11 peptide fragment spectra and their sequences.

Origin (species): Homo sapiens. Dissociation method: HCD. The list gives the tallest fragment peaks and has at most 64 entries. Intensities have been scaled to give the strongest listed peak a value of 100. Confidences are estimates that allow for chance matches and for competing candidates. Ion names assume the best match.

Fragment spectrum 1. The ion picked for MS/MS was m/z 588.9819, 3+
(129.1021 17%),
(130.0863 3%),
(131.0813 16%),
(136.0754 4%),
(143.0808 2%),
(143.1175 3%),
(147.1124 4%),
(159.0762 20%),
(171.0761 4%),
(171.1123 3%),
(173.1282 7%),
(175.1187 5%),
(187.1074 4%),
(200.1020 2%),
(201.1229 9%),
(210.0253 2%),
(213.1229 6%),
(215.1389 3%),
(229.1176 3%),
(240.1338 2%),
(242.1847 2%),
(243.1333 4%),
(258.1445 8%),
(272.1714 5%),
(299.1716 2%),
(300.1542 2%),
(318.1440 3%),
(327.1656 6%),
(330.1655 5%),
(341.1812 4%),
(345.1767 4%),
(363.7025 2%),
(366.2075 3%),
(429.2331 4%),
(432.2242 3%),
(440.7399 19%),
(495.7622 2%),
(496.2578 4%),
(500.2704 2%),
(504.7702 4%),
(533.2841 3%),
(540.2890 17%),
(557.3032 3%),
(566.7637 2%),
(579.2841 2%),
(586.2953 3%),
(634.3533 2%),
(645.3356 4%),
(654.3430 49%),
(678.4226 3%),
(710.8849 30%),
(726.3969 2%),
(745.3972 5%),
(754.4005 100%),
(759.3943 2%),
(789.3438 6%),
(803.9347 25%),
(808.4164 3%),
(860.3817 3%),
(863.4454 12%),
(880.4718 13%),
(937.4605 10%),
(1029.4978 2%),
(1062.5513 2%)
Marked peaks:
175.1187 → y1
272.1714 → y2
726.3969 → y6
363.7025 → y6 2+
880.4718 → y8
440.7399 → y8 2+
504.7702 → y9 2+
540.2890 → y10 2+
654.3430 → y12 2+
710.8849 → y13 2+
754.4005 → y14 2+
803.9347 → y15 2+
159.0762 → b2
258.1445 → b3
345.1767 → b4
863.4454 → y8-NH3
432.2242 → y8-NH3 2+
495.7622 → y9-H2O 2+
496.2578 → y9-NH3 2+
1062.5513 → y10-NH3
645.3356 → y12-H2O 2+
745.3972 → y14-H2O 2+
240.1338 → b3-H2O
327.1656 → b4-H2O
131.0813 → a2
143.1175 → internal AV-CO
171.1123 → internal AV
173.1282 → internal SL-CO
187.1074 → internal VS
200.1020 → internal AQ
201.1229 → internal SL
215.1389 → internal LE-CO
229.1176 → internal EV
243.1333 → internal LE
299.1716 → internal VAQ
300.1542 → internal EVA
330.1655 → internal SLE
429.2331 → internal VSLE
Top candidate: SAVSLEVAQPGPSNRPR
Confidence: 99%
Calculated mass: 1763.9278 Da
Protein match: Basement membrane-specific heparan sulfate proteoglycan core protein (HSPG2, P98160)
Residues: 1507-1523
Residues the ladder does not order: S1-A2, E6-V7, P10-G11, P12-R15

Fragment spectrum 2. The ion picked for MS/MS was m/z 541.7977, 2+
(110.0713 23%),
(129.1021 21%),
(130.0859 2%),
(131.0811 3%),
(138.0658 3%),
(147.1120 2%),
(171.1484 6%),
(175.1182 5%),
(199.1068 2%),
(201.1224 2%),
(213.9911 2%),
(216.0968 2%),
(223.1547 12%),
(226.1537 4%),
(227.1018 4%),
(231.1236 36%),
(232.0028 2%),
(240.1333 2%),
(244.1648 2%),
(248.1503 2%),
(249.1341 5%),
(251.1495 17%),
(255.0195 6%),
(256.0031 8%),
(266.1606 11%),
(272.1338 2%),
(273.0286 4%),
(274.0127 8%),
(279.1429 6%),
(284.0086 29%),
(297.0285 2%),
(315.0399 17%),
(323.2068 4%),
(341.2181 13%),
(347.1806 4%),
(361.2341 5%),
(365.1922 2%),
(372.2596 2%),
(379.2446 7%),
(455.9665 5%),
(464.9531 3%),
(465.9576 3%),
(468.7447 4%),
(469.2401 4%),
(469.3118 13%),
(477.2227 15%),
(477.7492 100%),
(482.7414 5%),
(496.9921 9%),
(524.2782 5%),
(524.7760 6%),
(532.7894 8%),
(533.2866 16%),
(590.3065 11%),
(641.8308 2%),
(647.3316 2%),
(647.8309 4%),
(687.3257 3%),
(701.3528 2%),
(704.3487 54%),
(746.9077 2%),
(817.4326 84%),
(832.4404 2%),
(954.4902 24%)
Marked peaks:
175.1182 → y1
477.2227 → y4
590.3065 → y5
704.3487 → y6
817.4326 → y7
954.4902 → y8
477.7492 → y8 2+
266.1606 → b2
379.2446 → b3
272.1338 → y2-NH3
687.3257 → y6-NH3
469.2401 → y8-NH3 2+
248.1503 → b2-H2O
249.1341 → b2-NH3
361.2341 → b3-H2O
532.7894 → precursor-H2O 2+
533.2866 → precursor-NH3 2+
223.1547 → internal HL-CO
251.1495 → internal HL
341.2181 → internal LNL
365.1922 → internal HLN
110.0713 → immonium H
Top candidate: KHLNLGMNR
Confidence: 99%
Calculated mass: 1081.5815 Da
Protein match: Ras suppressor protein 1 (RSU1, Q15404)
Residues: 89-97
Residues the ladder does not order: G6-N8

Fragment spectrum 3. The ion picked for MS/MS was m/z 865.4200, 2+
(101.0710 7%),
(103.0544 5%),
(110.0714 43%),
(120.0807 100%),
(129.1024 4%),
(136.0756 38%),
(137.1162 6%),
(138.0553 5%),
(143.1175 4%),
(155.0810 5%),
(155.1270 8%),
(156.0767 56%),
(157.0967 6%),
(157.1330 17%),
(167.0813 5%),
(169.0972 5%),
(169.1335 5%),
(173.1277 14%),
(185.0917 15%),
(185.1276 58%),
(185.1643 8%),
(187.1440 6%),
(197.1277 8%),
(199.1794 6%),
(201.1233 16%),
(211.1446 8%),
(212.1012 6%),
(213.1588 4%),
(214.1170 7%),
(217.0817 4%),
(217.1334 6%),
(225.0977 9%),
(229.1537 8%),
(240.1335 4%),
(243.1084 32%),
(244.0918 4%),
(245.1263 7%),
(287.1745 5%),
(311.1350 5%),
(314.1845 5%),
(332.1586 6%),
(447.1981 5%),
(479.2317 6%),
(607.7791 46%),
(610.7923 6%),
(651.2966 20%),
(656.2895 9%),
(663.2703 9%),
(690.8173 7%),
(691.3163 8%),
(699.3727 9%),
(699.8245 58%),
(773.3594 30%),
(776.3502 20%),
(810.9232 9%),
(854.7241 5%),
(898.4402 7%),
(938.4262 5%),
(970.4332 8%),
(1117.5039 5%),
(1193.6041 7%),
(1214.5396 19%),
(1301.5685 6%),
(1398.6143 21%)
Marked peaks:
156.0767 → y1
243.1084 → y2
447.1981 → y4
663.2703 → y6
776.3502 → y7
970.4332 → y9
1117.5039 → y10
1214.5396 → y11
607.7791 → y11 2+
1301.5685 → y12
651.2966 → y12 2+
699.8245 → y13 2+
773.3594 → y14 2+
185.1276 → b2
225.0977 → y2-H2O
690.8173 → y13-H2O 2+
314.1845 → b3-H2O
157.1330 → a2
157.0967 → internal PS-CO
167.0813 → internal PS-H2O
173.1277 → internal LS-CO
185.0917 → internal PS
201.1233 → internal LS
217.0817 → internal SE
217.1334 → internal FP-CO
245.1263 → internal FP
332.1586 → internal FPS
110.0714 → immonium H
120.0807 → immonium F
691.3163 → y13-H2O 2+ isotope
Top candidate: LAFPSPFGHLSEGFSH
Confidence: 99%
Calculated mass: 1728.8260 Da
Protein match: Sequestosome-1 (SQSTM1, Q13501)
Residues: 166-181
Residues the ladder does not order: L1-A2, G8-H9, S11-E12, G13-F14

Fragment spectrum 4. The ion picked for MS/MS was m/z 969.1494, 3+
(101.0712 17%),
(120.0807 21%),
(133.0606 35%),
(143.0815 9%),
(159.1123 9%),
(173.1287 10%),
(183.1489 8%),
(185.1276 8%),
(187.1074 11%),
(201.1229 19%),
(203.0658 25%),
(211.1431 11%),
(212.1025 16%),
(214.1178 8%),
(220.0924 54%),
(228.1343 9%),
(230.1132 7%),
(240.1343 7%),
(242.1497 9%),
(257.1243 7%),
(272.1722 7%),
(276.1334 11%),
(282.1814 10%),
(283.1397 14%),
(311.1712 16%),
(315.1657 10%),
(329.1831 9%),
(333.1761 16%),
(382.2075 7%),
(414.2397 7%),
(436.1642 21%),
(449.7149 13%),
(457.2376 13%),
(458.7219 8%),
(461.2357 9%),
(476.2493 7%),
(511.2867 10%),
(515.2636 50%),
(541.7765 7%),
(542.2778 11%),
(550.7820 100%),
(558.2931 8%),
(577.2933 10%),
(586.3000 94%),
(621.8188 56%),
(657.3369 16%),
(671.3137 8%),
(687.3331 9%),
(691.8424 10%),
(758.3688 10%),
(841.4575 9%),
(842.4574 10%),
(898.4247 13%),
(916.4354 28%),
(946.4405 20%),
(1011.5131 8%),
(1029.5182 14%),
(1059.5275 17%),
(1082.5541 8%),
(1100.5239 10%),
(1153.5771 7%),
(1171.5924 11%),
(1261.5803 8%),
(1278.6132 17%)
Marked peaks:
133.0606 → y1
220.0924 → y2
333.1761 → y3
461.2357 → y4
1278.6132 → y11
201.1229 → b2
329.1831 → b3
457.2376 → b4
558.2931 → b5
687.3331 → b6
758.3688 → b7
916.4354 → b9
1029.5182 → b10
1171.5924 → b12
203.0658 → y2-NH3
315.1657 → y3-H2O
1261.5803 → y11-NH3
311.1712 → b3-H2O
898.4247 → b9-H2O
1011.5131 → b10-H2O
1082.5541 → b11-H2O
1153.5771 → b12-H2O
173.1287 → a2
212.1025 → internal ASA-H2O
214.1178 → internal AAA
230.1132 → internal ASA
282.1814 → internal PLA
436.1642 → internal QC[Carbamidomethyl]F
476.2493 → internal FQLS
511.2867 → internal PLATQ
671.3137 → internal PLATQC[Carbamidomethyl]
101.0712 → immonium Q
120.0807 → immonium F
Top candidate: LSQQTEASALAAAASVQPLATQC[Carbamidomethyl]FQLSN
Confidence: 99%
Calculated mass: 2904.4287 Da
Protein match: RNA-binding protein 39 (RBM39, Q14498)
Residues: 403-430
Residues the ladder does not order: L1-S2, S8-A9, A13-Q17, P18-F24

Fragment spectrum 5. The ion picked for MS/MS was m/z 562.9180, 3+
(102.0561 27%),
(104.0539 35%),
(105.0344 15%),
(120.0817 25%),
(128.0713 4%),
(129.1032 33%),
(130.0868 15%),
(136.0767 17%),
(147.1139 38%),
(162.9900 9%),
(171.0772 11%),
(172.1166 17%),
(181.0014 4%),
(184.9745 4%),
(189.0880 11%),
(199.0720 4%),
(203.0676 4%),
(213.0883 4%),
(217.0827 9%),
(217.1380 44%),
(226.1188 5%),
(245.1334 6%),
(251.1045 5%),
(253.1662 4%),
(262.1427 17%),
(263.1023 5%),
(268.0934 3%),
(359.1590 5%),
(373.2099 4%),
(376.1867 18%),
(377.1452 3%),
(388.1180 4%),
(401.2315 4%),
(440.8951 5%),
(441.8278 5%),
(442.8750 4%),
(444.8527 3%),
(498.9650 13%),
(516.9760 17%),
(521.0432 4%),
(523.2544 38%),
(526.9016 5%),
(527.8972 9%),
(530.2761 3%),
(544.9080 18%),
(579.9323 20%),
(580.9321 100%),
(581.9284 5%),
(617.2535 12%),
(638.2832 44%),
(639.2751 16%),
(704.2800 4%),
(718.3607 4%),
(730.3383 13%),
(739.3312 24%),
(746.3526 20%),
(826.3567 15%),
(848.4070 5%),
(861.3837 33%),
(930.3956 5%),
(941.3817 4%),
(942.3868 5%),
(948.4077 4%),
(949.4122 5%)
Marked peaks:
147.1139 → y1
262.1427 → y2
376.1867 → y3
523.2544 → y4
638.2832 → y5
739.3312 → y6
826.3567 → y7
941.3817 → y8
245.1334 → b2
401.2315 → b3
530.2761 → b4
746.3526 → b6
861.3837 → b7
948.4077 → b8
129.1032 → y1-H2O
130.0868 → y1-NH3
359.1590 → y3-NH3
930.3956 → b8-H2O
217.1380 → a2
718.3607 → a6
171.0772 → internal ST-H2O
189.0880 → internal ST
199.0720 → internal ES-H2O
203.0676 → internal DS
217.0827 → internal ES
263.1023 → internal DF
377.1452 → internal DFN
102.0561 → immonium E
104.0539 → immonium M
120.0817 → immonium F
942.3868 → y8 isotope
949.4122 → b8 isotope
Top candidate: MIRESEDSTDFNDK
Confidence: 99%
Calculated mass: 1685.7203 Da
Protein match: Small ribosomal subunit protein uS2m (MRPS2, Q9Y399)
Residues: 48-61
Residues the ladder does not order: M1-I2, S5-E6

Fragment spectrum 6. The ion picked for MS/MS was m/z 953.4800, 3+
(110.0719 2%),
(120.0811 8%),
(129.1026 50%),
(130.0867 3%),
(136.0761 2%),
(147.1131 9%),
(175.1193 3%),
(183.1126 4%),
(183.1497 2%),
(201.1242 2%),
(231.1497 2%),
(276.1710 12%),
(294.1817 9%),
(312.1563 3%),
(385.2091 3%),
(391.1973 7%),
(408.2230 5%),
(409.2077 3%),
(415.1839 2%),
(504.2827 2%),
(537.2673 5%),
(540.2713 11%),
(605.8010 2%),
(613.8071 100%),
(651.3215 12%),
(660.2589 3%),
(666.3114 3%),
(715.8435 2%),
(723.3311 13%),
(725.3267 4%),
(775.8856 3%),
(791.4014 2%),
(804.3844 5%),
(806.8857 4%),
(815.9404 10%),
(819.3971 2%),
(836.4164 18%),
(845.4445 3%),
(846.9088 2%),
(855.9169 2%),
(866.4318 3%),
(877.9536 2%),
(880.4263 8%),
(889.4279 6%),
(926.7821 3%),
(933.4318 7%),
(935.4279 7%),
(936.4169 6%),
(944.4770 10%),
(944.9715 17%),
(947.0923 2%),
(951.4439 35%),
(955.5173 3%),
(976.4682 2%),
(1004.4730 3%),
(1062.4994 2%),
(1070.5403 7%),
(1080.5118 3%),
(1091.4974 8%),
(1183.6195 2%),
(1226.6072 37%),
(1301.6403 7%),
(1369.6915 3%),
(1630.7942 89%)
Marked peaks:
147.1131 → y1
294.1817 → y2
408.2230 → y3
537.2673 → y4
666.3114 → y5
723.3311 → y6
836.4164 → y7
951.4439 → y8
540.2713 → y9 2+
1226.6072 → y10
613.8071 → y10 2+
845.4445 → y14 2+
129.1026 → y1-H2O
130.0867 → y1-NH3
276.1710 → y2-H2O
391.1973 → y3-NH3
819.3971 → y7-NH3
933.4318 → y8-H2O
944.4770 → y16-H2O 2+
944.9715 → y16-NH3 2+
415.1839 → internal DLGE
504.2827 → internal FKDL
110.0719 → immonium H
120.0811 → immonium F
Top candidate: [Acetyl]-FRRDAHKSEVAHRFKDLGEENFK
Confidence: 90%
Calculated mass: 2857.4372 Da
Protein match: Albumin (ALB, P02768)
Residues: 22-44
Residues the ladder does not order: F1-E9, V10-R13

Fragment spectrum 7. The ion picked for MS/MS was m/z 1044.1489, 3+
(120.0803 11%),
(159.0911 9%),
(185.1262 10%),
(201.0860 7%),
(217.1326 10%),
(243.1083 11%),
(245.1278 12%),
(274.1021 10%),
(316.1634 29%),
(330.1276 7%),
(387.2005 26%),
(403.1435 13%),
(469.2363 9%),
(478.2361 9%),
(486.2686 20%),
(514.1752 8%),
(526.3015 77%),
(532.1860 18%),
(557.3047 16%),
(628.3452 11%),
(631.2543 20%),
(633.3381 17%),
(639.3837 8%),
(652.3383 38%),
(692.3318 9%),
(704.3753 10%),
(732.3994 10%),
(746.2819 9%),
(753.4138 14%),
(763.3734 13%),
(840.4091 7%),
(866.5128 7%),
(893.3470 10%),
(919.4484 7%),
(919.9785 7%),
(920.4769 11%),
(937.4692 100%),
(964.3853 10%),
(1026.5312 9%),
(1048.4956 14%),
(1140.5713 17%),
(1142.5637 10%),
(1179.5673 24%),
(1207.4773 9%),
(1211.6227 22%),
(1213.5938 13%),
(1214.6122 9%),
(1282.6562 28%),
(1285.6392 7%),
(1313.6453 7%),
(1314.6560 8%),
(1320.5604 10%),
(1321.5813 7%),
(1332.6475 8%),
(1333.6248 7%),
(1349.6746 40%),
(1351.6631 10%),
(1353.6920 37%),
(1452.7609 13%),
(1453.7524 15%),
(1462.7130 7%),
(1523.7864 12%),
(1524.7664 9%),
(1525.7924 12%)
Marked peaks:
652.3383 → y7
840.4091 → y9
937.4692 → y10
469.2363 → y10 2+
1179.5673 → y12
1349.6746 → y14
274.1021 → b3
403.1435 → b4
532.1860 → b5
631.2543 → b6
746.2819 → b7
893.3470 → b8
964.3853 → b9
1207.4773 → b11
1320.5604 → b12
1048.4956 → y11-NH3
1332.6475 → y14-NH3
514.1752 → b5-H2O
330.1276 → internal AEE
478.2361 → internal PTHAA
120.0803 → immonium F
159.0911 → immonium W
Top candidate: SDAEEVDFAGWLC[Carbamidomethyl]STIGLNQPSTPTHAAGV
Confidence: 90%
Calculated mass: 3129.4349 Da
Protein match: Dual specificity mitogen-activated protein kinase kinase 1 (MAP2K1, Q02750)
Residues: 364-393
Residues the ladder does not order: S1-A3, G10-W11, C13-I16, G17-L18, N19-Q20, S22-T23, P24-V30

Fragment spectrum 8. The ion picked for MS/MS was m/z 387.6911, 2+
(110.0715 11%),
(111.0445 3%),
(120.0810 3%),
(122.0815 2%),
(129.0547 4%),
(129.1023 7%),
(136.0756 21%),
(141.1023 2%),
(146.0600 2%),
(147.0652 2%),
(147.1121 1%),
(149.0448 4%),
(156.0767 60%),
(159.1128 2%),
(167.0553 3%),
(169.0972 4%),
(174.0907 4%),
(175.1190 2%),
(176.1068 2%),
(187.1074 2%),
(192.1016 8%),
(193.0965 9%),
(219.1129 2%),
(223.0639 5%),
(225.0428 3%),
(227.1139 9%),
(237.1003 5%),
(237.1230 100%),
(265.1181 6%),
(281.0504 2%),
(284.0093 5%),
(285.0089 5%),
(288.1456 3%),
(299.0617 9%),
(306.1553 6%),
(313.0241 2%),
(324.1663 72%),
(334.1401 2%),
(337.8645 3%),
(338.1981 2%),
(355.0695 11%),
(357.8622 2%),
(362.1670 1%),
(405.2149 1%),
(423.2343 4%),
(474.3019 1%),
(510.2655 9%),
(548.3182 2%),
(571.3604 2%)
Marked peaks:
156.0767 → y1
227.1139 → y2
324.1663 → y3
423.2343 → y4
510.2655 → y5
265.1181 → b2
306.1553 → y3-H2O
334.1401 → b3-H2O
237.1230 → a2
141.1023 → internal PA-CO
159.1128 → internal SV-CO
169.0972 → internal PA
187.1074 → internal SV
110.0715 → immonium H
136.0756 → immonium Y
Top candidate: TYSVPAH
Confidence: 95%
Calculated mass: 773.3708 Da
Protein match: Holocytochrome c-type synthase (HCCS, P53701)
Residues: 50-56
Residues the ladder does not order: T1-Y2

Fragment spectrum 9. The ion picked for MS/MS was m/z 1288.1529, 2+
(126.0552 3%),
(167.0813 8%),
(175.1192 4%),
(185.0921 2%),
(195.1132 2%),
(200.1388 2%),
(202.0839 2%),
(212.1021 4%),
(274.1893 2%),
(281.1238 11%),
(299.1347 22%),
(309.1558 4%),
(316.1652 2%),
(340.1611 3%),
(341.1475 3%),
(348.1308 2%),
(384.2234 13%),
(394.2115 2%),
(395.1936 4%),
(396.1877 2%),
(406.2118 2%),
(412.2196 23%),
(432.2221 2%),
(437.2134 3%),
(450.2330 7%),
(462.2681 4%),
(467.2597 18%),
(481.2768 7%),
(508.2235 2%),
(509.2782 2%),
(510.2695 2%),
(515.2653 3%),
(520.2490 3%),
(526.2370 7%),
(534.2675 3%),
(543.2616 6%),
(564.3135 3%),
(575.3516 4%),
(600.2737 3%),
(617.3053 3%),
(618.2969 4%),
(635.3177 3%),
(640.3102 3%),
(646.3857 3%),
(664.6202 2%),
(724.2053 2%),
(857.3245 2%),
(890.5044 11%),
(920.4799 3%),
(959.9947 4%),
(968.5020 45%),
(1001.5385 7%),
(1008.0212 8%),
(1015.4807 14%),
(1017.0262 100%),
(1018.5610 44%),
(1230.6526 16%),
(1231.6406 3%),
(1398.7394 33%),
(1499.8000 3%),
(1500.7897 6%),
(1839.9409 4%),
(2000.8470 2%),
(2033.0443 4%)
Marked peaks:
175.1192 → y1
274.1893 → y2
462.2681 → y4
575.3516 → y5
646.3857 → y6
890.5044 → y8
1018.5610 → y9
1230.6526 → y11
1398.7394 → y13
1499.8000 → y14
968.5020 → y18 2+
2033.0443 → y19
1017.0262 → y19 2+
185.0921 → b2
299.1347 → b3
412.2196 → b4
543.2616 → b5
640.3102 → b6
1001.5385 → y9-NH3
959.9947 → y18-NH3 2+
1008.0212 → y19-H2O 2+
167.0813 → b2-H2O
281.1238 → b3-H2O
394.2115 → b4-H2O
395.1936 → b4-NH3
526.2370 → b5-NH3
384.2234 → a4
515.2653 → a5
195.1132 → internal PP
202.0839 → internal SN
212.1021 → internal PN
309.1558 → internal PPN
316.1652 → internal PFA
340.1611 → internal PNQ
341.1475 → internal PDQ
406.2118 → internal PPPN
437.2134 → internal PPNQ
534.2675 → internal PPPNQ
635.3177 → internal PPPNQT
Top candidate: PSNLMPPPNQTPAPDQPFALSTVR
Confidence: 99%
Calculated mass: 2574.2901 Da
Protein match: Holocytochrome c-type synthase (HCCS, P53701)
Residues: 81-104
Residues the ladder does not order: P1-S2, P7-Q10, P12-A13, P14-D15, P17-F18, S21-T22

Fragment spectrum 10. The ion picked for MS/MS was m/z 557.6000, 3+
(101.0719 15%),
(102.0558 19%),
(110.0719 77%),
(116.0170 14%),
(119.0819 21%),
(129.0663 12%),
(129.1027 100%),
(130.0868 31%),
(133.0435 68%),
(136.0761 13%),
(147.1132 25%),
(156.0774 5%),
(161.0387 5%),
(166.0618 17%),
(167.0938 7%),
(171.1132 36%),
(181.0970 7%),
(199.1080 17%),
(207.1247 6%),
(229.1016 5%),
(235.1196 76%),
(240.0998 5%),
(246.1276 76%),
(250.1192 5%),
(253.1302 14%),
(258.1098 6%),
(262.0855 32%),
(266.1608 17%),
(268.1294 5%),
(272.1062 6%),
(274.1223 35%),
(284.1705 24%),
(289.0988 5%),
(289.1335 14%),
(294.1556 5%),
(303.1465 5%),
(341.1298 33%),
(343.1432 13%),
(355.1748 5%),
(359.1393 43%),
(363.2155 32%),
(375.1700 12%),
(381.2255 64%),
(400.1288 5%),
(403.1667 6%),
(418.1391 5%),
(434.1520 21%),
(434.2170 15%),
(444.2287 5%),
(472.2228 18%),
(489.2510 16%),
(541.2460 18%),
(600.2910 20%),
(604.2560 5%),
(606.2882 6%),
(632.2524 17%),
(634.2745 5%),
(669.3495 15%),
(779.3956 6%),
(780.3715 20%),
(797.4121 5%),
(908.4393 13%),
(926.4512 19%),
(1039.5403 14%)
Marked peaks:
147.1132 → y1
284.1705 → y2
381.2255 → y3
669.3495 → y5
797.4121 → y6
926.4512 → y7
1039.5403 → y8
600.2910 → y9 2+
199.1080 → b2
359.1393 → b3
472.2228 → b4
632.2524 → b5
129.1027 → y1-H2O
130.0868 → y1-NH3
266.1608 → y2-H2O
363.2155 → y3-H2O
908.4393 → y7-H2O
181.0970 → b2-H2O
341.1298 → b3-H2O
171.1132 → a2
444.2287 → a4
604.2560 → a5
375.1700 → internal TC[Carbamidomethyl]L
400.1288 → internal EQC[Carbamidomethyl]-H2O
403.1667 → internal C[Carbamidomethyl]IE
418.1391 → internal EQC[Carbamidomethyl]
434.1520 → internal C[Carbamidomethyl]LC[Carbamidomethyl]
101.0719 → immonium Q
102.0558 → immonium E
110.0719 → immonium H
133.0435 → immonium C(cam)
Top candidate: PTC[Carbamidomethyl]LC[Carbamidomethyl]IEQC[Carbamidomethyl]KPHK
Confidence: 99%
Calculated mass: 1669.7739 Da
Protein match: Follistatin-related protein 1 (FSTL1, Q12841)
Residues: 50-62
Residues the ladder does not order: P1-T2, C9-K10

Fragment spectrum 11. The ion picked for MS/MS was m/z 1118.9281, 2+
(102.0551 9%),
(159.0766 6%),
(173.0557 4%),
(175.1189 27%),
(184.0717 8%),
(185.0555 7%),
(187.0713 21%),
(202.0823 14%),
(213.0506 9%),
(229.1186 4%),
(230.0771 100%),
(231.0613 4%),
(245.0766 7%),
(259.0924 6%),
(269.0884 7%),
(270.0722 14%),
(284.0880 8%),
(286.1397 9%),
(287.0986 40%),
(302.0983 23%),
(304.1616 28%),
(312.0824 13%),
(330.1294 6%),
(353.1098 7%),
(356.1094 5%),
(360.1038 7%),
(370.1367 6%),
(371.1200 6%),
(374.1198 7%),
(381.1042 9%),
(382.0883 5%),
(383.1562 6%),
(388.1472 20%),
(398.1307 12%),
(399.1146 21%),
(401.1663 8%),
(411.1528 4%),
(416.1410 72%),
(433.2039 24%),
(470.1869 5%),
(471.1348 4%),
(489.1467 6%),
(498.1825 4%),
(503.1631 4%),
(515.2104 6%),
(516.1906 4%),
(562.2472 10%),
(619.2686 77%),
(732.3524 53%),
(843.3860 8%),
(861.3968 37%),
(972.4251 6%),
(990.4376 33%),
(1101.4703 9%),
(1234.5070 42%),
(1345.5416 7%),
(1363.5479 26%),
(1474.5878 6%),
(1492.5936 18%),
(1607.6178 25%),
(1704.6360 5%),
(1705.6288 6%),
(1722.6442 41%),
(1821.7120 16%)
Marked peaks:
175.1189 → y1
304.1616 → y2
433.2039 → y3
562.2472 → y4
619.2686 → y5
732.3524 → y6
861.3968 → y7
990.4376 → y8
1234.5070 → y10
1363.5479 → y11
1492.5936 → y12
1607.6178 → y13
1722.6442 → y14
1821.7120 → y15
230.0771 → b2
287.0986 → b3
416.1410 → b4
515.2104 → b5
843.3860 → y7-H2O
972.4251 → y8-H2O
1101.4703 → y9-H2O
1345.5416 → y11-H2O
1474.5878 → y12-H2O
1704.6360 → y14-H2O
1705.6288 → y14-NH3
213.0506 → b2-NH3
269.0884 → b3-H2O
270.0722 → b3-NH3
398.1307 → b4-H2O
399.1146 → b4-NH3
498.1825 → b5-NH3
202.0823 → a2
388.1472 → a4
159.0766 → internal GE-CO
173.0557 → internal DG
187.0713 → internal GE
229.1186 → internal EV
231.0613 → internal DD
245.0766 → internal DE
259.0924 → internal EE
284.0880 → internal DGE-H2O
286.1397 → internal GEV
302.0983 → internal DGE
330.1294 → internal VDD
356.1094 → internal DEE-H2O
360.1038 → internal DDE
374.1198 → internal DEE
401.1663 → internal DGEV
489.1467 → internal DDEE
503.1631 → internal EEDE
102.0551 → immonium E
Top candidate: NDGEVDDEEDEEELGEEER
Confidence: 99%
Calculated mass: 2235.8411 Da
Protein match: Acidic leucine-rich nuclear phosphoprotein 32 family member A (ANP32A, P39687)
Residues: 215-233
Residues the ladder does not order: N1-D2, D10-E11